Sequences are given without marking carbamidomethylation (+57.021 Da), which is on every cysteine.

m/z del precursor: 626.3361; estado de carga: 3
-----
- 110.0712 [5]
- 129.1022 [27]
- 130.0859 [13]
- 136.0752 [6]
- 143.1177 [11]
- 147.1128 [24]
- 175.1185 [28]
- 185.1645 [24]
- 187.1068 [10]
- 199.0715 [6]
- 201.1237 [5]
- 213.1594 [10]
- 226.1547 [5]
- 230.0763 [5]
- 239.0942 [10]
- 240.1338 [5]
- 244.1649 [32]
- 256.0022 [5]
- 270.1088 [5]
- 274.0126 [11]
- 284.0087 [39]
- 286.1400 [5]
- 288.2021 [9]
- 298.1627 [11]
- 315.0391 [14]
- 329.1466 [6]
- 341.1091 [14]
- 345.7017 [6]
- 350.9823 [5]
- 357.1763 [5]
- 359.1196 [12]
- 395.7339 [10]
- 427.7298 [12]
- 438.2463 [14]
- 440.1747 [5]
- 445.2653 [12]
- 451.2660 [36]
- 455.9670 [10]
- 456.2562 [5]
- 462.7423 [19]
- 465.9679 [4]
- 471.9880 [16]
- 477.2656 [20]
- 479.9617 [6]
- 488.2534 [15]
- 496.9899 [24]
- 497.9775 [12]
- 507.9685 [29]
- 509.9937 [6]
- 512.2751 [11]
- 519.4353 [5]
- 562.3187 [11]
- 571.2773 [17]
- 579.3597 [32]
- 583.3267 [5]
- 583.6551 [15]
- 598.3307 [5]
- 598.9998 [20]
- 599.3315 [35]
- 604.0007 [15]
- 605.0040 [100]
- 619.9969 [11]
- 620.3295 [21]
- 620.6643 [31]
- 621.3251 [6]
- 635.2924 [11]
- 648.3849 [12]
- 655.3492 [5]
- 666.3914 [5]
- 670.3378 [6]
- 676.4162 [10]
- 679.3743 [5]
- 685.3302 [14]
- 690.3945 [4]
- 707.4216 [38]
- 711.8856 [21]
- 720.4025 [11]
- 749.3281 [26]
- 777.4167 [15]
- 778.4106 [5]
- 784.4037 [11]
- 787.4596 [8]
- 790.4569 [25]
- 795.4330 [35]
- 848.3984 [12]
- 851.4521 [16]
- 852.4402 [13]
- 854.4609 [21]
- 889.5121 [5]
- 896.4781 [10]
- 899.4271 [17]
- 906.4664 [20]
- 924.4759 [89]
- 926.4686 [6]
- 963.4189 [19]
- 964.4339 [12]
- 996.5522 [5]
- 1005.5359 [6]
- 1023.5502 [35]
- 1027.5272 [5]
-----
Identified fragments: y1 = 175.12; y2 = 288.20; y3 = 451.27; y4 = 579.36; y5 = 707.42; y6 = 854.46; y6++ = 427.73; y7++ = 477.27; b4 = 456.26; b6 = 666.39; b7 = 795.43; b8 = 924.48; b8++ = 462.74; b9 = 1023.55; b9++ = 512.28; y5-NH3 = 690.39; y5-NH3++ = 345.70; y6-CH4SO = 790.46; y6-CH4SO++ = 395.73; y7-CH4SO++ = 445.27; b4-H2O = 438.25; b6-H2O = 648.38; b7-H2O = 777.42; b7-NH3 = 778.41; b8-H2O = 906.47; b9-H2O = 1005.54; a8 = 896.48; precursor-CH4SO+++ = 605.00; precursor-H2O+++ = 620.33; precursor-NH3+++ = 620.66; imm(Y) = 136.08
Match: EGLRPLEEVM[Oxidation]QKYIR [0.99]
Modified residues: oxidation on M10
Molecular formula: C82H137N23O25S
Theoretical neutral mass: 1875.9877 Da
Share of listed intensity explained: 45%
Backbone bonds with an ion: 10 of 14
Protein match: tRNA-dihydrouridine(20) synthase [NAD(P)+]-like (DUS2, Q9NX74)
Neutral mass: 1875.986 Da
Order not shown by the fragments: E1-R4, P5-L6

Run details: Source species: Homo sapiens. Protease for the digest: trypsin. Acquired with HCD fragmentation.